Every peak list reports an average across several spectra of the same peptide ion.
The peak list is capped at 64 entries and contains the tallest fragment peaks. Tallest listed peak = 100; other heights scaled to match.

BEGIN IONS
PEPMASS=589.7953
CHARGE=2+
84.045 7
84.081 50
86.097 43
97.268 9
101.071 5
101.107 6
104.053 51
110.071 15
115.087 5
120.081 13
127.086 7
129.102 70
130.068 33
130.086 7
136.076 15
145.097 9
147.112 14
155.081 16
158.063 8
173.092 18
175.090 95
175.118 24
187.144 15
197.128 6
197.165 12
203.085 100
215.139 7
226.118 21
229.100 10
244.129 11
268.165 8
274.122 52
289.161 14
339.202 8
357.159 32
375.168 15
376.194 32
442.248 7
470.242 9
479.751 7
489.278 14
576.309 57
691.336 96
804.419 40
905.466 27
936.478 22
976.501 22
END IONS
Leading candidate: MAATIDSISGGR, probability 0.99
Modifications: none
Elemental formula: C47H83N15O18S
Share of listed intensity explained: 71%
From protein: Pyrimidine monooxygenase RutA (rutA, P75898)
Protein's organism: Escherichia coli
Explained peaks:
m/z 86.097: immonium L/I
m/z 104.053: immonium M
m/z 145.097: int AT-CO
m/z 155.081: int AT-H2O
m/z 173.092: int AT
m/z 175.090: a2
m/z 175.118: y1
m/z 187.144: int TI-CO
m/z 197.128: int TI-H2O
m/z 203.085: b2
m/z 215.139: int TI
m/z 226.118: int AAT-H2O
m/z 244.129: int AAT
m/z 274.122: b3
m/z 289.161: y3
m/z 357.159: b4-H2O
m/z 375.168: b4
m/z 376.194: y4
m/z 470.242: b5-H2O
m/z 479.751: y10-H2O 2+
m/z 489.278: y5
m/z 576.309: y6
m/z 691.336: y7
m/z 804.419: y8
m/z 905.466: y9
m/z 976.501: y10

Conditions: Material from Escherichia coli was analysed. Tandem mass spectra were obtained by HCD.